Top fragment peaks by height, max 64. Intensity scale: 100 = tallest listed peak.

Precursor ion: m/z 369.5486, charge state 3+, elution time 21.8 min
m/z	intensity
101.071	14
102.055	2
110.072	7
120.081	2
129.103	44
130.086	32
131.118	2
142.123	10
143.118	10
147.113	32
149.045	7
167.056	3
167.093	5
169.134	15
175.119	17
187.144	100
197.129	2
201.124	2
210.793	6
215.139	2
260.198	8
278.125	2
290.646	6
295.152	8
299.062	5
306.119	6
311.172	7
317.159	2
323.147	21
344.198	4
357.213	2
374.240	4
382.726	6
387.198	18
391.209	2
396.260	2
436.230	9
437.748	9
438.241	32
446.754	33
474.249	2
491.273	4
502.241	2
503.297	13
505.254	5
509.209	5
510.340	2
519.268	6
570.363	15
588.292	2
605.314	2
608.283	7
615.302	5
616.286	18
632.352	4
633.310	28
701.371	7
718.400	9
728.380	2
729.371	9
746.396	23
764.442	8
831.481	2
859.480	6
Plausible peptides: {"TIQH[Carbamidomethyl]PVNIK": "90%"}
Modified residues: carbamidomethylation on H4
Molecular formula: C49H83N15O14
Calculated mass: 1105.6244 Da
Precursor error: -0.4 ppm
Matched intensity: 60%
Cleavages seen: 7 of 8
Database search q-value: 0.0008
Protein: Spore coat protein, manganese catalase (cotD, Q181Y5)
Protein's organism: Clostridioides difficile
Measured neutral mass: 1105.624 Da
Residues the ladder does not order: P5-V6
What each peak is:
m/z 187.144: a2+
m/z 129.103: y1-H2O+
m/z 446.754: y7++
m/z 130.086: y1-NH3+
m/z 147.113: y1+
m/z 438.241: y7-NH3++
m/z 323.147: int(QH[Carbamidomethyl])
m/z 570.363: y5+
m/z 101.071: Imm-Q
m/z 503.297: y8++
m/z 436.230: int(IQH[Carbamidomethyl])
m/z 295.152: int(QH[Carbamidomethyl]-CO)
m/z 764.442: y6+
m/z 260.198: y2+
m/z 110.072: Imm-H
m/z 311.172: int(PVN)
m/z 382.726: y6++
m/z 519.268: b4-H2O+
m/z 505.254: int(H[Carbamidomethyl]PVN)
m/z 374.240: y3+
m/z 197.129: b2-H2O+
m/z 215.139: b2+
m/z 391.209: int(H[Carbamidomethyl]PV)
m/z 357.213: y3-NH3+

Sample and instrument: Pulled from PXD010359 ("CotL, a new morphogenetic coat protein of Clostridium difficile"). Origin (species): Clostridioides difficile 630. The sample: strain: 630; material: spores; extract: total spore proteins, urea 8 M. Digested with trypsin. Fragment spectra were generated by HCD and measured on Q Exactive HF.